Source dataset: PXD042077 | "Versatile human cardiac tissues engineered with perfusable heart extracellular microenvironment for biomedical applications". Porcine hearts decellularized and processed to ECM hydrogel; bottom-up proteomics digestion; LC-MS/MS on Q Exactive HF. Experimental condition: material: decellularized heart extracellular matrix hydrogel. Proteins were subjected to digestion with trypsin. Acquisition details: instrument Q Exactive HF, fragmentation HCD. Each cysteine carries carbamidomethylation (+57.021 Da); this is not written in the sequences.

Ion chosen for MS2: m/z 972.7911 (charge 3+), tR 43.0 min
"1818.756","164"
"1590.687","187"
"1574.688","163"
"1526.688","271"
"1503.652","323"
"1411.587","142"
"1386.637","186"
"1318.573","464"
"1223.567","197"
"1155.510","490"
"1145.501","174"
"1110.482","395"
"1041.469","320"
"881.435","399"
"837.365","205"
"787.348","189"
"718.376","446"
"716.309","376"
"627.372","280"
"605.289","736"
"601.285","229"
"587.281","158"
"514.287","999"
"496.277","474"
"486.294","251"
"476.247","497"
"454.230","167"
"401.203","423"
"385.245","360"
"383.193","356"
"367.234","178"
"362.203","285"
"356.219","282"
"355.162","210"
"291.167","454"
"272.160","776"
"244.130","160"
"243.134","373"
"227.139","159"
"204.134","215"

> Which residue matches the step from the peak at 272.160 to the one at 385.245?
The spacing of 113.085 matches leucine or isoleucine (L/I), whose residue mass is 113.084.

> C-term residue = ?
Lysine (K)

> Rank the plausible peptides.
1) SAILEIPSSTVEDAGQYNCYIENASGK [high]

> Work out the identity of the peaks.
y2 204.134
int. LE 243.134
b3 272.160
y3 291.167
int. ILE 356.219
y4 362.203
b4-H2O 367.234
b4 385.245
y5 476.247
a5 486.294
b5-H2O 496.277
b5 514.287
y6-H2O 587.281
int. PSSTVE 601.285
y6 605.289
b6 627.372
y7 718.376
y8 881.435
y9 1041.469
y21++ 1145.501
y10 1155.510
y11 1318.573
y13 1503.652
y14 1574.688
y16 1818.756

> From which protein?
Titin (A0A480SN35), residues 3389 to 3415; the same sequence is also encoded elsewhere (other genes: 3).

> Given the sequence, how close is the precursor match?
Calculation gives m/z 972.7904, hence an error of +0.7 ppm.

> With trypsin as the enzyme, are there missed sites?
Missed cleavages: none.

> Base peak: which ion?
mz=514.287; ion=b5; description=the first 5 residues (SAILE), charge 1+